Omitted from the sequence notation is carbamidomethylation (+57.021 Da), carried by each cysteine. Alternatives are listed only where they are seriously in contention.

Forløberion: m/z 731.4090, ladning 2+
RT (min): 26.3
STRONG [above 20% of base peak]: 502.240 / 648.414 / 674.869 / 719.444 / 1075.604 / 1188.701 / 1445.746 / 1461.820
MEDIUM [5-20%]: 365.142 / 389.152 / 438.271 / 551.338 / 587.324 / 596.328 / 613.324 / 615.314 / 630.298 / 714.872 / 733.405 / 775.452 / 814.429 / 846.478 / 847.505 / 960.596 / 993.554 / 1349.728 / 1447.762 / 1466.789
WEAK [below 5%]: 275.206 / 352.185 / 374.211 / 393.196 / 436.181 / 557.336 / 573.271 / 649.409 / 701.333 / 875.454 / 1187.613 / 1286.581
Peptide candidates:
  ICLDLQAPLYKK (confidence 99%)
Formula: C67H112N16O18S | Calculated monoisotopic mass: 1460.8061 Da | Mass error: -1.8 ppm | Intensity explained: 65% | Bonds covered: 9 of 11 | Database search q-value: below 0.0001 | Protein match: Platelet factor 4 (PF4, P02776) | Organism: Homo sapiens | Precursor neutral mass: 1460.803 Da
Peak labels:
| m/z | ion |
|---|---|
| 275.206 | y2 |
| 438.271 | y3 |
| 648.414 | y5 |
| 719.444 | y6 |
| 847.505 | y7 |
| 960.596 | y8 |
| 1075.604 | y9 |
| 1188.701 | y10 |
| 674.869 | y11^2 |
| 502.240 | b4 |
| 615.314 | b5 |
| 814.429 | b7 |
| 1187.613 | b10 |
| 587.324 | a5 |
| 1461.820 | prec |
| 374.211 | PLY internal |
| 389.152 | CLD internal |

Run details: Organism(s): Homo sapiens. Peptides were produced with trypsin as the protease. Instrument used: maXis.